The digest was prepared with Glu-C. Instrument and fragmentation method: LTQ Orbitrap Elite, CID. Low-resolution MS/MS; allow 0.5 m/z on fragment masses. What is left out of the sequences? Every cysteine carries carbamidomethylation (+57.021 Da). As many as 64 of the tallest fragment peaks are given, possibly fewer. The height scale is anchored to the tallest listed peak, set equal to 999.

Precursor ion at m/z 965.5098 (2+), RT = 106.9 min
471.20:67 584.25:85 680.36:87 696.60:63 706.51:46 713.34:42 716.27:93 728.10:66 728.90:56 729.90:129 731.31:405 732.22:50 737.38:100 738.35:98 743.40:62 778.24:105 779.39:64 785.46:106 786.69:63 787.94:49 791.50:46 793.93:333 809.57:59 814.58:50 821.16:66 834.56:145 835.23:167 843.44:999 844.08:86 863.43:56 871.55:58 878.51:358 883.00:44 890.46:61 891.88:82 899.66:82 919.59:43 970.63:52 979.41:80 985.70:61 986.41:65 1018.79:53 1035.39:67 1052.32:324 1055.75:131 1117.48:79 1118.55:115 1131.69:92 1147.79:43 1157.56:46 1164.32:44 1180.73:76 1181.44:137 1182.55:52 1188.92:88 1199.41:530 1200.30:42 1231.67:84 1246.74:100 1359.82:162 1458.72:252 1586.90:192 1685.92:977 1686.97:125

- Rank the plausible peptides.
  LVDLQFGGCKLQVQVPE
Match confidence: confident, 99%

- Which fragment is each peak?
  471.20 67 ?
584.25 85 ?
680.36 87 b12²⁺
696.60 63 ?
706.51 46 ?
713.34 42 ?
716.27 93 b6
728.10 66 ?
728.90 56 ?
729.90 129 b13²⁺
731.31 405 ?
732.22 50 ?
737.38 100 ?
738.35 98 ?
743.40 62 ?
778.24 105 ?
779.39 64 ?
785.46 106 ?
786.69 63 ?
787.94 49 ?
791.50 46 ?
793.93 333 b14²⁺
809.57 59 ?
814.58 50 ?
821.16 66 ?
834.56 145 ?
835.23 167 ?
843.44 999 b15²⁺
844.08 86 ?
863.43 56 ?
871.55 58 ?
878.51 358 ?
883.00 44 ?
890.46 61 ?
891.88 82 b16²⁺
899.66 82 ?
919.59 43 ?
970.63 52 ?
979.41 80 ?
985.70 61 ?
986.41 65 ?
1018.79 53 ?
1035.39 67 ?
1052.32 324 ?
1055.75 131 ?
1117.48 79 ?
1118.55 115 b10
1131.69 92 ?
1147.79 43 ?
1157.56 46 y10
1164.32 44 ?
1180.73 76 ?
1181.44 137 ?
1182.55 52 ?
1188.92 88 ?
1199.41 530 ?
1200.30 42 ?
1231.67 84 b11
1246.74 100 ?
1359.82 162 b12
1458.72 252 b13
1586.90 192 b14
1685.92 977 b15
1686.97 125 b15 iso1

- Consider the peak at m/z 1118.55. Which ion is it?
  m/z 1118.55 = b10; the first 10 residues (LVDLQFGGCK), charge 1+.

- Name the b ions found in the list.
  b6, b10, b11, b12, b13, b14, b15 and b16.